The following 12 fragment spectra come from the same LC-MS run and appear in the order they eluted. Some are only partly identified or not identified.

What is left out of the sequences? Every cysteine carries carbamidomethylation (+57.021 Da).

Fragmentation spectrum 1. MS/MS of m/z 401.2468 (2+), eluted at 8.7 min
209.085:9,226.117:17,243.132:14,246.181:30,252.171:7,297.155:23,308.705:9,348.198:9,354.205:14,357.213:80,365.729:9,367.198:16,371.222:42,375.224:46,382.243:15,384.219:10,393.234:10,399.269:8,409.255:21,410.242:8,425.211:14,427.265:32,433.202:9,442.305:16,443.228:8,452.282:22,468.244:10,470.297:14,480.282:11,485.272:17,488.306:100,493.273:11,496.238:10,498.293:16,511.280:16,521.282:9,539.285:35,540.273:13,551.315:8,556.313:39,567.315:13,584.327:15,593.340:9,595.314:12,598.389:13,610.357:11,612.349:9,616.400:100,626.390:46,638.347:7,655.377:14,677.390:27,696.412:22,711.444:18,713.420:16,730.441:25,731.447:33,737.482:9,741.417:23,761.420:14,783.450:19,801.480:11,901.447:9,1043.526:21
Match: ANKIEVK
Estimated confidence: secure, 99%
Other candidates: nothing close
Annotation:
- 246.181: y2
- 375.224: y3
- 488.306: y4
- 616.400: y5
- 308.705: y5(2+)
- 730.441: y6
- 365.729: y6(2+)
- 427.265: b4
- 556.313: b5
- 655.377: b6
- 357.213: y3-H2O
- 470.297: y4-H2O
- 598.389: y5-H2O
- 713.420: y6-NH3
- 297.155: b3-NH3
- 409.255: b4-H2O
- 410.242: b4-NH3
- 539.285: b5-NH3
- 638.347: b6-NH3
- 399.269: a4
- 801.480: parent
- 243.132: internal-IE
- 485.272: internal-NKIE

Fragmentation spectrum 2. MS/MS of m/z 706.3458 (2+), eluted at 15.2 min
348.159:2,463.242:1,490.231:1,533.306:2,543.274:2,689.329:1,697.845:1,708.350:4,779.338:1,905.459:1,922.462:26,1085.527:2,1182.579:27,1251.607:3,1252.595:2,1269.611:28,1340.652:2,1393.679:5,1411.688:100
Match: AASPYPYERETK
Estimated confidence: secure, 99%
Other candidates: nothing close
Annotation:
- 533.306: y4
- 922.462: y7
- 1085.527: y8
- 543.274: y8(2+)
- 1182.579: y9
- 1269.611: y10
- 1340.652: y11
- 490.231: b5
- 1251.607: y10-H2O
- 1252.595: y10-NH3
- 1411.688: parent
- 348.159: internal-SPY

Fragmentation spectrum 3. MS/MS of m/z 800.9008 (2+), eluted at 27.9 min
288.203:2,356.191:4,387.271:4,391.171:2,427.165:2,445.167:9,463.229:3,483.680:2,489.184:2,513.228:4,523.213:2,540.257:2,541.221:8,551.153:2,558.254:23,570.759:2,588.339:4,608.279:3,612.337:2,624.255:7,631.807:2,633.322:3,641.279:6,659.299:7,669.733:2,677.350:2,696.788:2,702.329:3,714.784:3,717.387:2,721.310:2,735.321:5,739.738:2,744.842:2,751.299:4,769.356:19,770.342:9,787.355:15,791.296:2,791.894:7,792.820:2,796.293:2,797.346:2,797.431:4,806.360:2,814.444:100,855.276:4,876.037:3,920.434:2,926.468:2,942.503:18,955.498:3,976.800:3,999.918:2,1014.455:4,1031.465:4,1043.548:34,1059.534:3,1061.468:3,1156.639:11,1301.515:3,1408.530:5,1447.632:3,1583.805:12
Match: DSQNLTQPESNVLR
Estimated confidence: secure, 99%
Other candidates: nothing close
Annotation:
- 288.203: y2
- 387.271: y3
- 588.339: y5
- 717.387: y6
- 814.444: y7
- 942.503: y8
- 1043.548: y9
- 1156.639: y10
- 445.167: b4
- 558.254: b5
- 659.299: b6
- 787.355: b7
- 427.165: b4-H2O
- 541.221: b5-NH3
- 641.279: b6-H2O
- 769.356: b7-H2O
- 770.342: b7-NH3
- 791.894: parent-H2O(2+)
- 356.191: internal-QNL

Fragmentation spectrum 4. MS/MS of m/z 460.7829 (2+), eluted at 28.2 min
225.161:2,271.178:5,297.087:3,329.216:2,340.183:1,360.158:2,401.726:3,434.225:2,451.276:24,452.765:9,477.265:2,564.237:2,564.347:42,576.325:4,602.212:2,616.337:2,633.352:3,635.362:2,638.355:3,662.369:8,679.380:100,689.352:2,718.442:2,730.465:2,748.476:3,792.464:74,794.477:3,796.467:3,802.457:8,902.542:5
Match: KLDIYLR
Estimated confidence: secure, 98%
Other candidates: nothing close
Annotation:
- 564.347: y4
- 679.380: y5
- 792.464: y6
- 633.352: b5
- 271.178: y2-NH3
- 225.161: b2-NH3
- 340.183: b3-NH3
- 616.337: b5-NH3
- 329.216: a3

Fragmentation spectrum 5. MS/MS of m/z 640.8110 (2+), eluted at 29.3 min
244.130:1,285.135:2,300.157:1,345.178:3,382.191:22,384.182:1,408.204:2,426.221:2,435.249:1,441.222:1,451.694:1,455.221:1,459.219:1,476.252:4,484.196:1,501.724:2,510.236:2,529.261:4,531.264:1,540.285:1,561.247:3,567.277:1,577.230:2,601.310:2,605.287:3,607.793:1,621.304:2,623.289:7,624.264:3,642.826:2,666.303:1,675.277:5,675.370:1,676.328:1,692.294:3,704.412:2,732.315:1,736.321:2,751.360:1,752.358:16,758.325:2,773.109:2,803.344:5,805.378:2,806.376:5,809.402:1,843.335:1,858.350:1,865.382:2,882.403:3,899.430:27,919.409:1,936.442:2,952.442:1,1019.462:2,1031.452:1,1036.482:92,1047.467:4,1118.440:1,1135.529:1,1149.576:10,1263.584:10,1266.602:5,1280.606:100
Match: MIHFFENQSK
Estimated confidence: secure, 99%
Other candidates: nothing close
Annotation:
- 476.252: y4
- 605.287: y5
- 752.358: y6
- 899.430: y7
- 1036.482: y8
- 1149.576: y9
- 382.191: b3
- 529.261: b4
- 676.328: b5
- 805.378: b6
- 919.409: b7
- 1047.467: b8
- 345.178: y3-NH3
- 459.219: y4-NH3
- 882.403: y7-NH3
- 1019.462: y8-NH3
- 510.236: y8-NH3(2+)
- 451.694: b7-NH3(2+)
- 1280.606: parent
- 285.135: internal-HF
- 561.247: internal-HFFE

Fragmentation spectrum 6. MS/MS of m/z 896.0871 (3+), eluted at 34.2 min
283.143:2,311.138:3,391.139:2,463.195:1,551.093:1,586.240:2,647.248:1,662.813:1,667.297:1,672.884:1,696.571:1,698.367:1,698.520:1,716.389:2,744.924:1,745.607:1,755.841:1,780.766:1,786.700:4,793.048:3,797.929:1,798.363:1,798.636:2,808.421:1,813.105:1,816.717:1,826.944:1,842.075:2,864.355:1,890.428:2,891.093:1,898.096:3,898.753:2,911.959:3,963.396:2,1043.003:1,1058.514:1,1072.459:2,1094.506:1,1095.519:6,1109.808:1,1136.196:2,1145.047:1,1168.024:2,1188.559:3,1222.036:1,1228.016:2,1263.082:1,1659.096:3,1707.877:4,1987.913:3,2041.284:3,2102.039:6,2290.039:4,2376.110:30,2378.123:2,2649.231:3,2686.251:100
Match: YFSTSDYDGGYSAQGLRPGGPYTVK
Estimated confidence: probable, 90%
Other candidates: nothing close
Annotation:
- 1707.877: y17
- 911.959: y18(2+)
- 1094.506: y21(2+)
- 1145.047: y22(2+)
- 2376.110: y23
- 1188.559: y23(2+)
- 311.138: b2
- 586.240: b5
- 864.355: b7
- 283.143: a2
- 2686.251: parent

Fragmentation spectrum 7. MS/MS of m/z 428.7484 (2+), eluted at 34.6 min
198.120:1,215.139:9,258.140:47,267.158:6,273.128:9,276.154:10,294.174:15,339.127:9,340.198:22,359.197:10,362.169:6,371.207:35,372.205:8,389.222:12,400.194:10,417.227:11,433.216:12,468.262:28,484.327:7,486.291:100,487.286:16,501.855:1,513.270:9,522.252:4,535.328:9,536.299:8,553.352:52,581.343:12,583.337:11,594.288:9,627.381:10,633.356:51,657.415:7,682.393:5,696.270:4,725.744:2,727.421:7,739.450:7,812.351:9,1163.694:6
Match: KNQPEIK
Estimated confidence: outside chance, 30%
Other candidates: KNQPIEK - outside chance, 5%
These differ by one swap of neighbours.
Annotation, taking the likeliest candidate:
- 486.291: y4
- 371.207: b3
- 468.262: b4

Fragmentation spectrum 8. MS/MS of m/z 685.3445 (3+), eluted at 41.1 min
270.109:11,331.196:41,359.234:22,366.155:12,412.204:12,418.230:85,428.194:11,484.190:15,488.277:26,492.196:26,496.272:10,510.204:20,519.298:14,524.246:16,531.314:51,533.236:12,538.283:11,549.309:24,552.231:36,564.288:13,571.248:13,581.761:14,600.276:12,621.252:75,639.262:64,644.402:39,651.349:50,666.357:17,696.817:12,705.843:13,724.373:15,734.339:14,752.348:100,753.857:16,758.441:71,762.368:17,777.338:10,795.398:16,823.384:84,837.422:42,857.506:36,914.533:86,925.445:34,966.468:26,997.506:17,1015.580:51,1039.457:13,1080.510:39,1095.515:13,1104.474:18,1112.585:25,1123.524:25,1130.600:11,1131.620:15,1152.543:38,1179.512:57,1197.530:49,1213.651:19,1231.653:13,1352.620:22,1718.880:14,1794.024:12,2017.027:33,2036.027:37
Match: HNNWSLATDTGVNLLSPSK
Estimated confidence: secure, 99%
Other candidates: nothing close
Annotation:
- 331.196: y3
- 418.230: y4
- 531.314: y5
- 644.402: y6
- 758.441: y7
- 857.506: y8
- 914.533: y9
- 1015.580: y10
- 1130.600: y11
- 1231.653: y12
- 366.155: b3
- 552.231: b4
- 639.262: b5
- 752.348: b6
- 823.384: b7
- 1039.457: b9
- 1197.530: b11
- 762.368: b14(2+)
- 1112.585: y11-H2O
- 1213.651: y12-H2O
- 621.252: b5-H2O
- 734.339: b6-H2O
- 1179.512: b11-H2O
- 696.817: b13-H2O(2+)
- 753.857: b14-NH3(2+)
Further peaks fit a co-eluting peptide: AFANEWYEIAR, charge 2, m/z 685.33; its peaks: b5 533.236, y5 651.349, y6 837.422, y7 966.468, y8 1080.510

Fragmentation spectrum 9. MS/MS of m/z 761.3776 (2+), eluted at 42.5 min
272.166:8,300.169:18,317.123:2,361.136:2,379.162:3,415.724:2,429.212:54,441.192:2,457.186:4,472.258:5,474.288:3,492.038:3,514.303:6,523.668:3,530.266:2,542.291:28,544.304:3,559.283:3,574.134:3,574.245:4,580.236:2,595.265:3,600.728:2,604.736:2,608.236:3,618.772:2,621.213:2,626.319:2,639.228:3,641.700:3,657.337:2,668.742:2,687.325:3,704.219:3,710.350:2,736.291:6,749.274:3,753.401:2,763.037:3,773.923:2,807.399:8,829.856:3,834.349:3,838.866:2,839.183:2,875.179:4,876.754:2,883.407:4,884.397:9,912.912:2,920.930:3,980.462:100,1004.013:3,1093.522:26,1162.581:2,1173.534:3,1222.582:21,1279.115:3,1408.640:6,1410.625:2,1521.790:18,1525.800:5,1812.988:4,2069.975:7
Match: LWEIPYTEEDVK
Estimated confidence: probable, 90%
Other candidates: nothing close
Annotation:
- 883.407: y7
- 980.462: y8
- 1093.522: y9
- 1222.582: y10
- 1408.640: y11
- 300.169: b2
- 429.212: b3
- 542.291: b4
- 514.303: a4

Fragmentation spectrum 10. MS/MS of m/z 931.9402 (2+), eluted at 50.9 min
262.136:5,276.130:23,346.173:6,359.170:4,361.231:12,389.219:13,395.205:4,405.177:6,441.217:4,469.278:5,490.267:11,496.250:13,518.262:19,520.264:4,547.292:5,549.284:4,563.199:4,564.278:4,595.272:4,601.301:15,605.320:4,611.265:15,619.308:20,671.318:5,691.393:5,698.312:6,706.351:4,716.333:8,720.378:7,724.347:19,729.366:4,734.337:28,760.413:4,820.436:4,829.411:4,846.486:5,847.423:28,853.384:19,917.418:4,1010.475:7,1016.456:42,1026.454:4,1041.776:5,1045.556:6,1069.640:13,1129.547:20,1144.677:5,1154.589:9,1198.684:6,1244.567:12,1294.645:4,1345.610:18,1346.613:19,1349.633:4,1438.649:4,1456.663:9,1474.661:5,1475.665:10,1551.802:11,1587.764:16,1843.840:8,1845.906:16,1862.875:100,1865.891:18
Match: AGFIETDIYELDSFDK
Estimated confidence: secure, 99%
Other candidates: nothing close
Annotation:
- 262.136: y2
- 496.250: y4
- 611.265: y5
- 724.347: y6
- 853.384: y7
- 1016.456: y8
- 1129.547: y9
- 1244.567: y10
- 1345.610: y11
- 1474.661: y12
- 1587.764: y13
- 276.130: b3
- 389.219: b4
- 518.262: b5
- 619.308: b6
- 734.337: b7
- 847.423: b8
- 1010.475: b9
- 706.351: y6-H2O
- 1456.663: y12-H2O
- 601.301: b6-H2O
- 716.333: b7-H2O
- 829.411: b8-H2O
- 1349.633: b12-H2O
- 490.267: a5
- 1862.875: parent
- 1346.613: y11 isotope

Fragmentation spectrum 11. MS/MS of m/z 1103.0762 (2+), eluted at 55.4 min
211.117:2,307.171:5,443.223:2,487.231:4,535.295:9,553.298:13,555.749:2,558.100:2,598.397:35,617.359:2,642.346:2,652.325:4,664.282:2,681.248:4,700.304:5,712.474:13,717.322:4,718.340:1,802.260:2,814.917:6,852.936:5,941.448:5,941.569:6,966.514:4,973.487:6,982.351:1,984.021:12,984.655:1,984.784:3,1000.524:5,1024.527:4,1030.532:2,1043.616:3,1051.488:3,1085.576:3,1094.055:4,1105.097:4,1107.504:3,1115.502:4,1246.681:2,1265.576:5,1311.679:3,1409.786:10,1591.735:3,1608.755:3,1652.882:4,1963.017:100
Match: EIPNVDQYFGTTELPQLLK
Estimated confidence: probable, 90%
Other candidates: nothing close
Annotation:
- 598.397: y5
- 941.569: y8
- 1246.681: y11
- 1409.786: y12
- 1652.882: y14
- 1963.017: y17
- 553.298: b5
- 973.487: y17-NH3(2+)
- 535.295: b5-H2O
- 941.448: b8-H2O
- 1094.055: parent-H2O(2+)
- 717.322: internal-PNVDQY

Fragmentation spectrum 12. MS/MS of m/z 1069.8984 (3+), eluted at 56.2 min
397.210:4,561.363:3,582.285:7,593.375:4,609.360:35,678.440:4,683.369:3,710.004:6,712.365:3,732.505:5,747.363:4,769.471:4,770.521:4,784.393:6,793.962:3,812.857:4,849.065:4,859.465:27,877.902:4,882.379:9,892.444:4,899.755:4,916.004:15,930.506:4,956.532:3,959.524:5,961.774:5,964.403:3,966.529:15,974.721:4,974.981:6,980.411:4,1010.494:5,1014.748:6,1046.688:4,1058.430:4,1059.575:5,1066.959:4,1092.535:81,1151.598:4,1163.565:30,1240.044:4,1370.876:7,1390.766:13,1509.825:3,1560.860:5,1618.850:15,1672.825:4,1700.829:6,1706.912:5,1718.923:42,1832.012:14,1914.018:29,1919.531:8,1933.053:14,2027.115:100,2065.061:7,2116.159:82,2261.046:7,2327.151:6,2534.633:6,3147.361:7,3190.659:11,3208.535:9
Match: LPIDAVPDITNNQVQVITIAPSFGATDIER
Estimated confidence: uncertain, 60%
Other candidates: nothing close
Annotation:
- 1092.535: y10
- 1163.565: y11
- 582.285: y11(2+)
- 859.465: y16(2+)
- 609.360: b6
- 1618.850: b15
- 2116.159: b20
- 1914.018: b18-H2O
- 2027.115: b19-H2O
- 397.210: internal-PIDA

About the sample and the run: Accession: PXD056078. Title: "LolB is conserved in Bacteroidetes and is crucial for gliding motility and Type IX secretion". Sample origin: Flavobacterium johnsoniae. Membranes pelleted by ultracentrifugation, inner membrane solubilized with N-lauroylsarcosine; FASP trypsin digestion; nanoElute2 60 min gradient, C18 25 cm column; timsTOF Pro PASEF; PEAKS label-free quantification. Enzyme used for proteolysis: trypsin. Analysis was carried out on timsTOF Pro.